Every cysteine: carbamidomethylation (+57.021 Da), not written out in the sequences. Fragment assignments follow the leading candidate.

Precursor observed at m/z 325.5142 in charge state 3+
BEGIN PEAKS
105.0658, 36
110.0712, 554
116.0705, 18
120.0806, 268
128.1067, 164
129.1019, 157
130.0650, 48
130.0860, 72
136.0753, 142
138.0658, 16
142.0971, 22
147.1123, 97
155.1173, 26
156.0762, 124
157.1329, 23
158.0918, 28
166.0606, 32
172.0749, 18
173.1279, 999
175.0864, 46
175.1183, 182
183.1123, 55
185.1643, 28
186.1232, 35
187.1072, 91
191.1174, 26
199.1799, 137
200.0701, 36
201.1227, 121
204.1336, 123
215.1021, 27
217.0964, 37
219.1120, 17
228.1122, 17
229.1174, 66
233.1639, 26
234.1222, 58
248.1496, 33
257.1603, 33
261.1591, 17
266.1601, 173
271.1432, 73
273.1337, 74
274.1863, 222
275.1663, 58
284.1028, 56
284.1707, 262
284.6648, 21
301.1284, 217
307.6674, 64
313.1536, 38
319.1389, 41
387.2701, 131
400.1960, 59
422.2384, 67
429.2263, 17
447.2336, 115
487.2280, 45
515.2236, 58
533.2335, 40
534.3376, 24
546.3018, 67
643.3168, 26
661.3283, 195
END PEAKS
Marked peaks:
* 110.0712 = immonium H
* 129.1019 = y1-H2O+
* 130.0860 = y1-NH3+
* 136.0753 = immonium Y
* 147.1123 = y1+
* 173.1279 = a2+
* 183.1123 = b2-H2O+
* 187.1072 = int. DV-CO
* 201.1227 = b2+
* 215.1021 = int. DV
* 229.1174 = int. ID
* 266.1601 = y2-H2O+
* 273.1337 = int. YH-CO
* 284.1707 = y2+
* 301.1284 = int. YH
* 400.1960 = int. VYH
* 429.2263 = y3-H2O+
* 447.2336 = y3+
* 515.2236 = int. DVYH
* 546.3018 = y4+
* 643.3168 = y5-H2O+
* 661.3283 = y5+
Assignment: SIIDVYHK (secure, 99%)
Modified residues: none
Calculated mass: 973.5233 Da
Precursor mass error: -2.6 ppm
Explained intensity: 59%
Backbone bonds with an ion: 6 of 7
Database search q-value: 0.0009
Protein match: Protein S100-A8 (S100A8, P05109)
Residues: 11-18
Neutral mass: 973.521 Da
Cleavage: one end was not made by the enzyme
Residues the ladder does not order: S1-I2

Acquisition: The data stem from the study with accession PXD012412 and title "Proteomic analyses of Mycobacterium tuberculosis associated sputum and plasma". Species in the dataset: Mycobacterium tuberculosis and Homo sapiens. The sample: extract: FASP tryptic digest. Enzymatic digestion was performed using trypsin. Spectra were recorded on Q Exactive using HCD fragmentation.